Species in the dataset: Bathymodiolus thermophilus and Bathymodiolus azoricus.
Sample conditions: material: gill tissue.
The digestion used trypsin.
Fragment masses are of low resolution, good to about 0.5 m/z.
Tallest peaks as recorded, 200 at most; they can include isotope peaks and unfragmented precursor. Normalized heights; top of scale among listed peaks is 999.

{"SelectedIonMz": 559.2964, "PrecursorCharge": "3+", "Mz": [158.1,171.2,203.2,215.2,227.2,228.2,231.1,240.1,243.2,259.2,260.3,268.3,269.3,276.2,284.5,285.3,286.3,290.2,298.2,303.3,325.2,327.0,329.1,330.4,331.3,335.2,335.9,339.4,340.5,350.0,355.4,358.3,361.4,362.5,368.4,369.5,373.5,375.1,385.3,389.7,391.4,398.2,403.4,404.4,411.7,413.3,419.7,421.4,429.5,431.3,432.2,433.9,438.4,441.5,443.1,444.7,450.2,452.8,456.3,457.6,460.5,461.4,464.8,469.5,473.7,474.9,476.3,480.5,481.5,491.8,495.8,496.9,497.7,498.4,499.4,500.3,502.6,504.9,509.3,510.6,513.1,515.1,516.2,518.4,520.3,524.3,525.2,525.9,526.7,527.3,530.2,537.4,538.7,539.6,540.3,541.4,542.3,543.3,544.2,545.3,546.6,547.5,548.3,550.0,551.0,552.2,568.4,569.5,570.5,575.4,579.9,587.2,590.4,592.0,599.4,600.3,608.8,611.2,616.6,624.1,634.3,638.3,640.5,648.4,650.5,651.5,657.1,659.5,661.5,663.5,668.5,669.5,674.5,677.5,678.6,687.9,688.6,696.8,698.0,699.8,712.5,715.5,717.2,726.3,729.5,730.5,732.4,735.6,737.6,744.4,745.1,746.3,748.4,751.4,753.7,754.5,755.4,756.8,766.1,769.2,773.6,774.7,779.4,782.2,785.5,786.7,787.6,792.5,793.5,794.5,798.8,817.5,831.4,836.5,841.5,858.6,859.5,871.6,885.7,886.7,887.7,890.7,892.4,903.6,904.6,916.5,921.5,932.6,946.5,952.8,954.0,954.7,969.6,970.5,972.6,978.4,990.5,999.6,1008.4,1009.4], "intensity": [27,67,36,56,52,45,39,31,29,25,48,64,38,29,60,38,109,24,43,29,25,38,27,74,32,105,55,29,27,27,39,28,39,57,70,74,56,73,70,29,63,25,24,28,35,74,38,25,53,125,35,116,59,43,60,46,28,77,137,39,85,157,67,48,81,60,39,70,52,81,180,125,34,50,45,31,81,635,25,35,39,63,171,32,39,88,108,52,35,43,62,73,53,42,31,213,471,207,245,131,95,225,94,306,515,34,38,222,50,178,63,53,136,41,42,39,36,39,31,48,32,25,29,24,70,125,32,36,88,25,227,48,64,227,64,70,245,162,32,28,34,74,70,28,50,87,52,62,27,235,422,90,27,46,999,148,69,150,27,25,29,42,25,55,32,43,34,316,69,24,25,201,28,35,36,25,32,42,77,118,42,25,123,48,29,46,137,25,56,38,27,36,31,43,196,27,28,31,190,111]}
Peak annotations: 361.4 = y(3); 476.3 = y(4); 590.4 = y(5); 677.5 = y(6); 792.5 = y(7); 921.5 = y(8); 461.4 = y(8)²⁺; 1008.4 = y(9); 504.9 = y(9)²⁺; 661.5 = y(12)²⁺; 696.8 = y(13)²⁺; 753.7 = y(14)²⁺; 171.2 = b(2); 355.4 = b(4); 456.3 = b(5); 569.5 = b(6); 668.5 = b(7); 999.6 = b(10); 433.9 = b(9)-H2O²⁺; 570.5 = b(6)+i; 669.5 = b(7)+i; 678.6 = y(6)+i; 793.5 = y(7)+i; 1009.4 = y(9)+i
First choice: AVIATIVSEDSNDTLK, probability 99%
Mods: none | Elemental formula: C71H122N18O28 | Mass error: -0.1 ppm | Explained intensity: 26% | Cleavages seen: 12 of 15 | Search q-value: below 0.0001